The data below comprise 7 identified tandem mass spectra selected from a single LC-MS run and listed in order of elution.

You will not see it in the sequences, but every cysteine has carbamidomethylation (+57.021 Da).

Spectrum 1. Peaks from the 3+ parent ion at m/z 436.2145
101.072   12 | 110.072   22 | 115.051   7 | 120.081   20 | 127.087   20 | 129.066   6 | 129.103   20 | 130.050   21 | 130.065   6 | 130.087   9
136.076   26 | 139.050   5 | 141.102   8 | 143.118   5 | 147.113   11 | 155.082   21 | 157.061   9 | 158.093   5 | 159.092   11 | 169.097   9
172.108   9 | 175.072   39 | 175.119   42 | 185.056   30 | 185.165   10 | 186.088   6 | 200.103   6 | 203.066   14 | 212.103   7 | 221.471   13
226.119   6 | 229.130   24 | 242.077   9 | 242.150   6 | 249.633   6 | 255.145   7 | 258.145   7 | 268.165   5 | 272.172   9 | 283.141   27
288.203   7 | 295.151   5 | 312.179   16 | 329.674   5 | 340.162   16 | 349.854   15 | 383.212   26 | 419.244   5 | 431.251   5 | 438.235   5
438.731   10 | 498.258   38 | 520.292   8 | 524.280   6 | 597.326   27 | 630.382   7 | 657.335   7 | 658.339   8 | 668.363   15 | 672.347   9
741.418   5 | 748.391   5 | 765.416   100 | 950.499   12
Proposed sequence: N[Deamidated]SGPGQPAVWHR (0.99)
Formula: C57H83N19O17 | Calculated monoisotopic mass: 1305.6214 Da | Measured neutral mass: 1305.622 Da
Peak identities: 101.072 imm Q; 110.072 imm H; 127.087 internal-GP-CO; 141.102 internal-PA-CO; 155.082 internal-GP; 158.093 y1-NH3; 159.092 imm W; 169.097 internal-PA; 175.072 a2; 175.119 y1; 185.056 b2-H2O; 186.088 internal-GQ; 203.066 b2; 212.103 internal-GPG; 226.119 internal-QP; 242.077 b3-H2O; 249.633 y3^2; 268.165 internal-PAV; 283.141 internal-PGQ; 295.151 y2-NH3; 312.179 y2; 340.162 internal-GPGQ; 349.854 y9^3; 383.212 y6^2; 438.731 y7-NH3^2; 498.258 y3; 524.280 y9^2; 597.326 y4; 668.363 y5; 748.391 y6-NH3; 765.416 y6; 950.499 y8

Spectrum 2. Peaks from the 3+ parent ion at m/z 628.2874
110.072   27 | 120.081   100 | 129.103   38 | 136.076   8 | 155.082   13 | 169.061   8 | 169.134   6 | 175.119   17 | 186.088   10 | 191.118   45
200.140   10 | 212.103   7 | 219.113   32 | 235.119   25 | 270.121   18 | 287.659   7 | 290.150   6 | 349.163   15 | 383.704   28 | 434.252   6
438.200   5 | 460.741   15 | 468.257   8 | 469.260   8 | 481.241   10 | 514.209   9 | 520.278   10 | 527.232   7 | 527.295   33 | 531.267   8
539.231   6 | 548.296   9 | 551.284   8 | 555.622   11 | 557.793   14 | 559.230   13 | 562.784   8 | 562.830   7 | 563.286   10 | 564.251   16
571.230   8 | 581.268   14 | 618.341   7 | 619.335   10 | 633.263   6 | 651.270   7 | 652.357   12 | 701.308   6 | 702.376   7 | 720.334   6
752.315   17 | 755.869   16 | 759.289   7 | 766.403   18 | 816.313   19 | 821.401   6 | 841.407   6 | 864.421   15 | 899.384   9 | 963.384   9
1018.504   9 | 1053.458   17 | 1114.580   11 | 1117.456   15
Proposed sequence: FAAKPHNPGFGMGGPM[Oxidation]HN (0.99)
Formula: C83H119N25O22S2 | Calculated monoisotopic mass: 1881.8403 Da | Measured neutral mass: 1881.840 Da
Peak identities: 110.072 imm H; 120.081 imm F; 155.082 internal-PG; 191.118 a2; 200.140 internal-AK; 212.103 internal-NP; 219.113 b2; 235.119 internal-PH; 270.121 y2; 290.150 b3; 349.163 internal-PHN; 383.704 b7^2; 434.252 internal-AKPH; 460.741 b9^2; 514.209 y4; 527.232 y11-CH4SO^2; 559.230 y11^2; 562.784 b11^2; 563.286 b11^2 iso1; 564.251 y6-CH4SO; 571.230 y5; 652.357 b6; 752.315 y8-CH4SO; 759.289 y7; 766.403 b7; 816.313 y8; 899.384 y9-CH4SO; 963.384 y9; 1053.458 y11-CH4SO; 1117.456 y11

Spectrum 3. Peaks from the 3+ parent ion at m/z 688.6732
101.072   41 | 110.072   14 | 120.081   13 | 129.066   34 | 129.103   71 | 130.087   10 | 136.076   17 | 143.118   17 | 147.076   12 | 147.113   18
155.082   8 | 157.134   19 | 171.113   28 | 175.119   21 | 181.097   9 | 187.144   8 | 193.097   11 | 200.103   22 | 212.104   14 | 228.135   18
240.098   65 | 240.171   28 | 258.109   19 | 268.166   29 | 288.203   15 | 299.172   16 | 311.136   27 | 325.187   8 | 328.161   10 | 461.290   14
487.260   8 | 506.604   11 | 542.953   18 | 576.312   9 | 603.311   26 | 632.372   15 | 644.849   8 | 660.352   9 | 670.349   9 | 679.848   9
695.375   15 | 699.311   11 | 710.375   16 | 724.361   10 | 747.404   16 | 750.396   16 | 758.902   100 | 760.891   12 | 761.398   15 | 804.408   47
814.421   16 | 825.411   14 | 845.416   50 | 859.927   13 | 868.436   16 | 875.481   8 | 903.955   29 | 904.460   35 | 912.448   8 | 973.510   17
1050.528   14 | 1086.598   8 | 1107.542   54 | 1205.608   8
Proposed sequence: Q[Deamidated]QAQSMTTTIKPGDDWKK (0.90); or QQ[Deamidated]AQSMTTTIKPGDDWKK (0.05)
Positional isomers that this scan does not fully resolve.
Formula: C88H142N24O31S | Calculated monoisotopic mass: 2062.9994 Da | Measured neutral mass: 2062.998 Da
Peak identities, assuming the first: 101.072 imm Q; 129.103 y1-H2O; 130.087 y1-NH3; 147.113 y1; 240.098 b2-H2O; 258.109 b2; 311.136 b3-H2O; 328.161 internal-QAQ; 461.290 y3; 487.260 y8^2; 576.312 y4; 644.849 y11^2; 695.375 y12^2; 699.311 internal-PGDDWK; 760.891 y13^2; 761.398 y13^2 iso1; 804.408 y14^2; 845.416 y7; 859.927 y15-NH3^2; 868.436 y15^2; 903.955 y16^2; 904.460 y16^2 iso1; 973.510 y8; 1086.598 y9

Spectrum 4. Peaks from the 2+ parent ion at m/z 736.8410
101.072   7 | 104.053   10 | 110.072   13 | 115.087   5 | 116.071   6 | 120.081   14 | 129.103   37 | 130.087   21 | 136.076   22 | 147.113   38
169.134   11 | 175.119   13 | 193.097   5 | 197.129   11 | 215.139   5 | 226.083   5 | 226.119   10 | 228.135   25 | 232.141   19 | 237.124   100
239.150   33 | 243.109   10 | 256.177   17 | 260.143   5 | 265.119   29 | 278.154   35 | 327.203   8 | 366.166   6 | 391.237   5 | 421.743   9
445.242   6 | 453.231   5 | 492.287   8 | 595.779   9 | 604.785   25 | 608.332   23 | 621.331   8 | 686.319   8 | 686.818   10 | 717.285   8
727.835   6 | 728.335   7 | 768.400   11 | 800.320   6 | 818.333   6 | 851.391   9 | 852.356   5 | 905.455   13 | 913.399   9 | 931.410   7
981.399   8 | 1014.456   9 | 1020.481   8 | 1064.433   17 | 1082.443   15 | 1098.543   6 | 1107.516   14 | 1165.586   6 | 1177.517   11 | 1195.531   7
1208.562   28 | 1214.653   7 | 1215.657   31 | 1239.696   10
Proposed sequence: TYTSDHFETIMK (0.99)
Formula: C65H97N15O22S | Calculated monoisotopic mass: 1471.6653 Da | Measured neutral mass: 1471.667 Da
Peak identities: 104.053 imm M; 110.072 imm H; 120.081 imm F; 129.103 y1-H2O; 130.087 y1-NH3; 136.076 imm Y; 147.113 y1; 197.129 internal-TI-H2O; 215.139 internal-TI; 237.124 a2; 260.143 y2-H2O; 265.119 b2; 278.154 y2; 366.166 b3; 391.237 y3; 453.231 y7^2; 492.287 y4; 595.779 y10-H2O^2; 604.785 y10^2; 621.331 y5; 686.319 y11^2; 686.818 y11^2 iso1; 727.835 prec-H2O^2; 728.335 prec-NH3^2; 768.400 y6; 852.356 b7; 905.455 y7; 981.399 b8; 1020.481 y8; 1064.433 b9-H2O; 1082.443 b9; 1107.516 y9; 1177.517 b10-H2O; 1195.531 b10; 1208.562 y10

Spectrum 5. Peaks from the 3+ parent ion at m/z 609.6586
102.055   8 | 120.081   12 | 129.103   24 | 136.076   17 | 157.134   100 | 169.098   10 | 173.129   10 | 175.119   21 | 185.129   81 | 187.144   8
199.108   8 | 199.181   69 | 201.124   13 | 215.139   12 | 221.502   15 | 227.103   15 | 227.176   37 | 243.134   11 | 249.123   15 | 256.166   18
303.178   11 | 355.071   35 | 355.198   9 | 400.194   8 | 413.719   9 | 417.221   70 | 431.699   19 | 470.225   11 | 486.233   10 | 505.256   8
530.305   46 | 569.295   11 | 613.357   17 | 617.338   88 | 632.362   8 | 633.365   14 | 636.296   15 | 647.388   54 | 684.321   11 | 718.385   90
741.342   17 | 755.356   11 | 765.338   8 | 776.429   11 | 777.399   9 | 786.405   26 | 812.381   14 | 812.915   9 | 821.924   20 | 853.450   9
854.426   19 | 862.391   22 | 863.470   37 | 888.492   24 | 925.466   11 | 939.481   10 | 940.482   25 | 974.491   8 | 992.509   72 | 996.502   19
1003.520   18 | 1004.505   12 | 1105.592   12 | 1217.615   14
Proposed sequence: AIAPEKDVDGLTSINAGR (0.99)
Formula: C77H131N23O28 | Calculated monoisotopic mass: 1825.9534 Da | Measured neutral mass: 1825.954 Da
Peak identities: 102.055 imm E; 157.134 a2; 169.098 internal-AP; 173.129 internal-SI-CO; 175.119 y1; 185.129 b2; 187.144 internal-LT-CO; 199.108 internal-PE-CO; 201.124 internal-SI; 215.139 internal-LT; 227.103 internal-PE; 256.166 b3; 303.178 y3; 355.198 internal-PEK; 400.194 y4-NH3; 417.221 y4; 470.225 internal-PEKD; 530.305 y5; 569.295 internal-PEKDV; 617.338 y6; 684.321 internal-PEKDVD; 718.385 y7; 777.399 y15-H2O^2; 786.405 y15^2; 812.915 y16-H2O^2; 821.924 y16^2; 888.492 y9; 939.481 b9; 996.502 b10; 1003.520 y10; 1217.615 y12

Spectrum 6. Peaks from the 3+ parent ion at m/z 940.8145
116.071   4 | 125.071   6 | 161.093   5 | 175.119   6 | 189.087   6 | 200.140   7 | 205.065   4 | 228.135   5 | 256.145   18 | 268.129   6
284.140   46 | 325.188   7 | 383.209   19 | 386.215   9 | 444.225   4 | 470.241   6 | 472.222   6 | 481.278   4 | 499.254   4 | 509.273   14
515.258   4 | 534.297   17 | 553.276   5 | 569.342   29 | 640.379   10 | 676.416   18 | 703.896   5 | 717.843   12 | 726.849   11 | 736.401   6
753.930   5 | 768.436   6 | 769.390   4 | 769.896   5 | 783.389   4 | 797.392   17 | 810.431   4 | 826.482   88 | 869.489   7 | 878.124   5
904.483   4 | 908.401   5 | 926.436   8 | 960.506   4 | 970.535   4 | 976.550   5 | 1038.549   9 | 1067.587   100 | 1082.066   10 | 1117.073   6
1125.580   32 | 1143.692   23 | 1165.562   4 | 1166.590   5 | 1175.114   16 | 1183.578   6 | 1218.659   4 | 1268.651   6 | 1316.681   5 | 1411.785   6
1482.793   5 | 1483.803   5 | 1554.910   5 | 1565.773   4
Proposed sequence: STPWVSSGVQTAHSNTIPTTQAPPLSR (0.99)
Formula: C122H194N36O41 | Calculated monoisotopic mass: 2819.4202 Da | Measured neutral mass: 2819.422 Da
Peak identities: 161.093 a2; 175.119 y1; 189.087 b2; 228.135 y4-NH3^2; 256.145 internal-PW-CO; 268.129 b3-H2O; 284.140 internal-PW; 383.209 internal-PWV; 444.225 a4; 470.241 internal-PWVS; 472.222 b4; 499.254 internal-PTTQA; 534.297 y10^2; 553.276 b5-H2O; 569.342 y5; 640.379 y6; 768.436 y7; 810.431 y15^2; 869.489 y8; 878.124 y25^3; 960.506 y18^2; 970.535 y9; 1038.549 y20^2; 1067.587 y10; 1082.066 y21^2; 1117.073 y22-NH3^2; 1125.580 y22^2; 1175.114 y23^2; 1183.578 b12-H2O; 1316.681 y25^2; 1482.793 y14; 1483.803 y14 iso1

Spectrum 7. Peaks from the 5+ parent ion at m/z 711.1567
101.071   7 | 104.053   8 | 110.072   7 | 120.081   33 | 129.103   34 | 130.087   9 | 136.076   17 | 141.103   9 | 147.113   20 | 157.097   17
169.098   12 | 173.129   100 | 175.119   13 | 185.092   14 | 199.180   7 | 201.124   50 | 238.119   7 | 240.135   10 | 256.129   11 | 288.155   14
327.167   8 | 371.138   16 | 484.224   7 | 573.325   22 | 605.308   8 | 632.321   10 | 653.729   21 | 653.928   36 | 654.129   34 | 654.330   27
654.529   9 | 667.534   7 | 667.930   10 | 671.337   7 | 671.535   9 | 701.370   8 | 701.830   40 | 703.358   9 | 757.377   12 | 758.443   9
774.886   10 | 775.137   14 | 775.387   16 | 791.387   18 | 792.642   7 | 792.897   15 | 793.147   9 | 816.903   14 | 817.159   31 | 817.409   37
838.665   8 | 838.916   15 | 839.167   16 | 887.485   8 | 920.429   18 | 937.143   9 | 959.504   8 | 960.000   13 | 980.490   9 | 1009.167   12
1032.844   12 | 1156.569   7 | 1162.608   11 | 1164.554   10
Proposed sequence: SLSPAASEAGEKLDMFGNDDKLIFQEGKPVTEK (0.90)
Formula: C155H247N39O54S | Calculated monoisotopic mass: 3550.7501 Da | Measured neutral mass: 3550.747 Da
Peak identities: 101.071 imm Q; 104.053 imm M; 120.081 imm F; 129.103 y1-H2O; 130.087 y1-NH3; 147.113 y1; 173.129 a2; 201.124 b2; 238.119 internal-SPA-H2O; 240.135 internal-PAA; 256.129 internal-SPA; 288.155 b3; 327.167 internal-SPAA; 573.325 y5; 653.729 y30^5; 653.928 y30^5 iso1; 654.129 y30^5 iso2; 654.330 y30^5 iso3; 758.443 y7; 887.485 y8; 937.143 y25^3; 959.504 y17^2; 960.000 y17^2 iso1; 1009.167 y27^3; 1032.844 y28^3; 1162.608 y10

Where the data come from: Taxon: Homo sapiens. Sample details: material: bladder tissue; method: LC-MS/MS, Q Exactive HF. Precursors were fragmented using HCD.